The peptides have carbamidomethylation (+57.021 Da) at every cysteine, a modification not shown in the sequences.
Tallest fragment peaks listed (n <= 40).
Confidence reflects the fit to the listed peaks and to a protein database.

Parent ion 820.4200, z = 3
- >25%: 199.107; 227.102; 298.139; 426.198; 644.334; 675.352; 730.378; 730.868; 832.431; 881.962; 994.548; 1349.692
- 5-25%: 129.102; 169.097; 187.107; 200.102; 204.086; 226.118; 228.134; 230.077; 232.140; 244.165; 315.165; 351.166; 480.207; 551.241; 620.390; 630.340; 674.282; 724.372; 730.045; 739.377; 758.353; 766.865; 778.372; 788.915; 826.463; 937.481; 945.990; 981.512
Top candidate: QAAPEAQVSVQPNFQQDKFLGR isolated at M+1 (85%)
Formula: C108H168N32O34 | Calculated mass: 2457.2401 Da | Explained intensity: 81% | Protein: Prostaglandin-H2 D-isomerase (PTGDS, P41222) | Location: 21-42 | Species: Homo sapiens | Observed mass: 2458.238 Da (M+1 peak) | Order taken from the database: Q1-A2, P4-A6, P12-D17, K18-L20, G21-R22
Fragment assignments:
internal PE: 227.102
y11(2+): 675.352
internal APE: 298.139
y11: 1349.692
y14(2+): 832.431
internal PEAQ: 426.198
y12-NH3(2+): 730.868
y12-H2O(2+): 730.378
y15(2+): 881.962
internal PE-CO: 199.107
b5-NH3: 480.207
y19(3+): 730.045
b10: 981.512
internal QV: 228.134
y5: 620.390
internal VS: 187.107
y2: 232.140
b6-NH3: 551.241
internal QVS: 315.165
b2: 200.102
y16-NH3(2+): 937.481
y13(2+): 788.915
b4-NH3: 351.166
internal QP: 226.118
internal AP: 169.097
y16(2+): 945.990
y12(2+): 739.377
b8-NH3: 778.372

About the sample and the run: The material is from Homo sapiens. Experimental condition: material: urine; clinical group: healthy; extract: protein fraction (ultrafiltration retentate, digested); fraction: fraction 3-5; method: LC-MS/MS, Q Exactive. Which fragmentation method? HCD.